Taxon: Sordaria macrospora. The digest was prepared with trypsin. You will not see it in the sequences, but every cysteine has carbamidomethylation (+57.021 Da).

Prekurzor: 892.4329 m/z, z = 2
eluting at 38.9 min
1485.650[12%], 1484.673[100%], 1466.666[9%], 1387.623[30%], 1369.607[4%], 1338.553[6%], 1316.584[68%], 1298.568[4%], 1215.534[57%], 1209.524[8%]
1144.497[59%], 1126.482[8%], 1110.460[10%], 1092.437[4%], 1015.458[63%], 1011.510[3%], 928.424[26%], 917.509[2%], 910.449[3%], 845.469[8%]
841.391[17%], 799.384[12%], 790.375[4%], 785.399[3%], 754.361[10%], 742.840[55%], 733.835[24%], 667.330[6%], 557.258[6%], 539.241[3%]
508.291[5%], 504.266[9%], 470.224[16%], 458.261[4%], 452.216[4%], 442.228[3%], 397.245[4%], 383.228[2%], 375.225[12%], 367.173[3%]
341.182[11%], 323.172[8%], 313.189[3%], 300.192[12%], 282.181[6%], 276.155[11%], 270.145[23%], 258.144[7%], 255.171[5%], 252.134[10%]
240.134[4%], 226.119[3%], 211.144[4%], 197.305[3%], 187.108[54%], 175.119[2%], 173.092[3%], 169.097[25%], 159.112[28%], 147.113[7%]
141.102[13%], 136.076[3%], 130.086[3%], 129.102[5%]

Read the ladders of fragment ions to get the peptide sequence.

The 2+ precursor ion, m/z 892.4329, has neutral mass 1782.851 Da.

y series from the C-terminal end, starting value H2O + H+ (19.018):
y1 147.113: +128.095 = K
y2 276.155: +129.042 = E
y3 375.225: +99.070 = V
y4 504.266: +129.041 = E
y5 667.330: +163.064 = Y
y6 754.361: +87.031 = S
y7 841.391: +87.030 = S
y8 928.424: +87.033 = S
y9 1015.458: +87.034 = S
y10 1144.497: +129.039 = E
y11 1215.534: +71.037 = A
y12 1316.584: +101.050 = T
y13 1387.623: +71.039 = A
y14 1484.673: +97.050 = P
MH+ - last y ion: 299.19 = a gap, not read here

Reading the b ions from the N-terminus, with a proton (1.007) as the start:
b2 187.108: +186.101 = tentatively S + V, order unknown
b3 300.192: +113.084 = L/I
b4 397.245: +97.053 = P

That gives [186.101]LPATAESSSSYEVEK; these steps do not settle the rest. L stands for leucine or isoleucine, which have the same mass.

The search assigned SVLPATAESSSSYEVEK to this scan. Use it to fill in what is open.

Gap 186.101 -> SV (186.100)
Whole peptide: calculated 1782.852 Da, measured 1782.851.

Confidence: 99%
Matched peaks:
  129.102 y(1)-H2O
  130.086 y(1)-NH3
  136.076 imm(Y)
  147.113 y(1)
  159.112 a(2)
  169.097 b(2)-H2O
  173.092 int. AT
  187.108 b(2)
  211.144 int. LP
  252.134 int. PAT-H2O
  258.144 y(2)-H2O
  270.145 int. PAT
  276.155 y(2)
  282.181 b(3)-H2O
  300.192 b(3)
  341.182 int. PATA
  375.225 y(3)
  383.228 int. LPAT
  397.245 b(4)
  470.224 int. PATAE
  504.266 y(4)
  557.258 int. PATAES
  667.330 y(5)
  733.835 y(14)-H2O^2
  742.840 y(14)^2
  754.361 y(6)
  790.375 y(15)-H2O^2
  799.384 y(15)^2
  841.391 y(7)
  928.424 y(8)
  1015.458 y(9)
  1126.482 y(10)-H2O
  1144.497 y(10)
  1215.534 y(11)
  1298.568 y(12)-H2O
  1316.584 y(12)
  1369.607 y(13)-H2O
  1387.623 y(13)
  1466.666 y(14)-H2O
  1484.673 y(14)